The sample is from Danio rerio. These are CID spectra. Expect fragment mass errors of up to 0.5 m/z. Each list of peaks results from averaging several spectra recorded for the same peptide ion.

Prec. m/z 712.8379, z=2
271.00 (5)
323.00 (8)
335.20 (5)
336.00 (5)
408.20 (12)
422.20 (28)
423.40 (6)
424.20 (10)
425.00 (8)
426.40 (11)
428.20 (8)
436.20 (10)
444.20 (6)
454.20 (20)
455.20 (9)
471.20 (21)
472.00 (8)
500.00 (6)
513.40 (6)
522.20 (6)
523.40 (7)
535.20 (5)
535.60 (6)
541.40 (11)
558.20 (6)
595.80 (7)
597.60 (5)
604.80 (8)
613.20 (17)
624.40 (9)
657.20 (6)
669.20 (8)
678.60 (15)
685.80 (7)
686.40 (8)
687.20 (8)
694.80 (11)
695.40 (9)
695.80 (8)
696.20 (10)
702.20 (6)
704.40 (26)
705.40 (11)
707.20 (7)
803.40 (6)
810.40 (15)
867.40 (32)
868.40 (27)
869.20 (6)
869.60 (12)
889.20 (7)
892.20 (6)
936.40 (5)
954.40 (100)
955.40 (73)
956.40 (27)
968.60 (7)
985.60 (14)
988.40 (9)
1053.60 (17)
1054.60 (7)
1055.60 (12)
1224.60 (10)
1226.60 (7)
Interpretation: SLGNVSGC(+57.02)DISSTK
Estimated probability: 99%
Modified residues: carbamidomethylation on C8; Molecular formula: C56H97N17O24S; Matched intensity: 44%; Backbone bonds with an ion: 8 of 13; Residues whose order the peaks leave open: S1-L2, G3-N4, C8-D9, S12-K14
Peak annotations: y3 at 335.20 | y4 at 422.20 | y4 M+1 at 423.40 | b5-NH3 at 454.20 | b5 at 471.20 | y5 at 535.20 | b6-NH3 at 541.40 | b6 at 558.20 | y7 at 810.40 | y8 at 867.40 | y9-H2O at 936.40 | y9 at 954.40 | y9 M+1 at 955.40 | y10 at 1053.60 | y10 M+1 at 1054.60 | y12 at 1224.60